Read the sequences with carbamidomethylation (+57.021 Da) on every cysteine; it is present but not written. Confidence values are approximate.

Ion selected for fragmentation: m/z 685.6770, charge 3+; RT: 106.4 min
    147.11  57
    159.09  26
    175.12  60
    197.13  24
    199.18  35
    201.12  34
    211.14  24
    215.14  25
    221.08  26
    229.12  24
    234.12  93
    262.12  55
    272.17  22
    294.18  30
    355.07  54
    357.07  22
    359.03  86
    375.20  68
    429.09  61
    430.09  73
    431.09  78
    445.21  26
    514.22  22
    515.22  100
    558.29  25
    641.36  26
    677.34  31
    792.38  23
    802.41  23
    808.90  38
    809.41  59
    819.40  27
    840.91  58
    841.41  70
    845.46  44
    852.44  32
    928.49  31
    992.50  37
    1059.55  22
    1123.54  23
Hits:
* NFLPPSYLMM(+15.99)GFSFLFK, probability 0.95
Formula: C101H143N19O23S2
Theoretical neutral mass: 2054.0046 Da
Precursor mass error: +2.2 ppm
Explained intensity: 41%
Bonds covered: 10 of 16
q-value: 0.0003
Neutral mass: 2054.009 Da
Peak annotations:
    147.11  57 y1
    159.09  26 n/a
    175.12  60 n/a
    197.13  24 n/a
    199.18  35 n/a
    201.12  34 n/a
    211.14  24 n/a
    215.14  25 n/a
    221.08  26 n/a
    229.12  24 n/a
    234.12  93 a2
    262.12  55 b2
    272.17  22 n/a
    294.18  30 y2
    355.07  54 n/a
    357.07  22 n/a
    359.03  86 n/a
    375.20  68 b3
    429.09  61 n/a
    430.09  73 n/a
    431.09  78 n/a
    445.21  26 PPSY internal
    514.22  22 n/a
    515.22  100 n/a
    558.29  25 PPSYL internal
    641.36  26 y5
    677.34  31 n/a
    792.38  23 y13++
    802.41  23 n/a
    808.90  38 n/a
    809.41  59 n/a
    819.40  27 b7
    840.91  58 y14++
    841.41  70 y14++ M+1
    845.46  44 y7
    852.44  32 n/a
    928.49  31 y8-CH4SO
    992.50  37 y8
    1059.55  22 n/a
    1123.54  23 y9

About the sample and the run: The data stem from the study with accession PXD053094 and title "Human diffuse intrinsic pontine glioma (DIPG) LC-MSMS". The sample material stems from Homo sapiens. Sample conditions: material: anti-Flag immunoprecipitate from whole-cell lysate; extract: Flag affinity pull-down, SDS-PAGE gel bands. Proteins were cut into peptides with trypsin. Fragmentation by HCD; spectra measured on Q Exactive HF.